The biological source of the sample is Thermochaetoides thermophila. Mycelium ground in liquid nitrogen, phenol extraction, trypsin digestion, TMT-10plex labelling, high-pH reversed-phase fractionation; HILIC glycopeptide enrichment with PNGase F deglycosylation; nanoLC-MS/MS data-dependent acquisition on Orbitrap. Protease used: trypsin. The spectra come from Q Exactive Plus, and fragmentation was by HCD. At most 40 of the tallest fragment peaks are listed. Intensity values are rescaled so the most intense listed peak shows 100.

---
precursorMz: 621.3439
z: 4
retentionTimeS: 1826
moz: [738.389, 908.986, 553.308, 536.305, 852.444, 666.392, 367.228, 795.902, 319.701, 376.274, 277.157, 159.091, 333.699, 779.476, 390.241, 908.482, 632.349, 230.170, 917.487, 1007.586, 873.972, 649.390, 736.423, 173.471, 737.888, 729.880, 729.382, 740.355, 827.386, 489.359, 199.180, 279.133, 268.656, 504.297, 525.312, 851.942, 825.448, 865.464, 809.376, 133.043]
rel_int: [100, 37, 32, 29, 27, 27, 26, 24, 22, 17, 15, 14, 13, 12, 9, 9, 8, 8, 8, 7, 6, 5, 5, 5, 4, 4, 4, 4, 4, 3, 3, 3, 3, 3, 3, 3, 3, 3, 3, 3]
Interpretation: (tmt)-HWILLDPDRLEESLC(cam)K(tmt) 99%
PTMs: a TMT 6/10/11-plex tag on the N-terminus, carbamidomethylation on C15 and a TMT 6/10/11-plex tag on K16; Chemical formula: C106[13C]8H182N26[15N]2O31S; Monoisotopic mass: 2481.3456 Da; Mass error: +0.4 ppm; Bonds covered: 12 of 15; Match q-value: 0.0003; Taxon: Chaetomium thermophilum; Neutral mass: 2481.346 Da; Residues the ladder does not order: P7-D8, R9-E11
Peak annotations:
y1	376.274
y2	536.305
y2++	268.656
y3	649.390
y4	736.423
y5	865.464
y8++	632.349
y10++	738.389
y11++	795.902
y12++	852.444
y13++	908.986
b1	367.228
b2	553.308
b2++	277.157
b3	666.392
b3++	333.699
b4	779.476
b4++	390.241
b6	1007.586
b6++	504.297
b12++	873.972
b13++	917.487
y10-H2O++	729.382
y10-NH3++	729.880
b13-H2O++	908.482
a2	525.312
internal PDRLEE	740.355
C(cam) immonium	133.043
W immonium	159.091
tag ion	230.170